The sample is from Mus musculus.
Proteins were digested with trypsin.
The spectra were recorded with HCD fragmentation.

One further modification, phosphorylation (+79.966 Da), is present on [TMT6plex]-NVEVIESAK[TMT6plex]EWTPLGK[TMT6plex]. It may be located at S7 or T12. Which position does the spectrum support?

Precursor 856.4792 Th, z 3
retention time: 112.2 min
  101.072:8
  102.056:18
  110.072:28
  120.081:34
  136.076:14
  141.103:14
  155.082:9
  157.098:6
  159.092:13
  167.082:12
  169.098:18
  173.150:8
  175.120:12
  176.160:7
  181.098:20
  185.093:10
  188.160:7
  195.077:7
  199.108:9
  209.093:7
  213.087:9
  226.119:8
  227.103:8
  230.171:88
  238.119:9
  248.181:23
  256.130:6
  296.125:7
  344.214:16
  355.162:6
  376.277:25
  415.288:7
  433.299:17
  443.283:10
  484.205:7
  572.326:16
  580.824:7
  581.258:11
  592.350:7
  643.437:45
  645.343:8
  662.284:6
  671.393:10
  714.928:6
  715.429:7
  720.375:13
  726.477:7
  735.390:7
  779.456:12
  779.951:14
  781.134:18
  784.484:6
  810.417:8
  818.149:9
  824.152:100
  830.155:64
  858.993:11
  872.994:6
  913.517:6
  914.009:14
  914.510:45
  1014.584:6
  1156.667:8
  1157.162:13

The modification sits at T12, so the peptide is [TMT6plex]-NVEVIESAK[TMT6plex]EWT[Phospho]PLGK[TMT6plex]. b9++ at 714.928 and b10++ at 779.456 can be explained by T12 but not by S7.

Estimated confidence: 0.99
Peak identities: 102.056 [immonium E], 159.092 [immonium W], 230.171 [whole tag], 344.214 [b1+], 376.277 [y1+], 415.288 [a2+], 433.299 [y2+], 443.283 [b2+], 572.326 [b3+], 643.437 [y4+], 671.393 [b4+], 714.928 [b9++], 715.429 [b9++ isotope], 726.477 [y5-H3PO4+], 779.456 [b10++], 779.951 [b10++ isotope], 784.484 [b5+], 913.517 [b6+], 914.009 [b12-H3PO4++]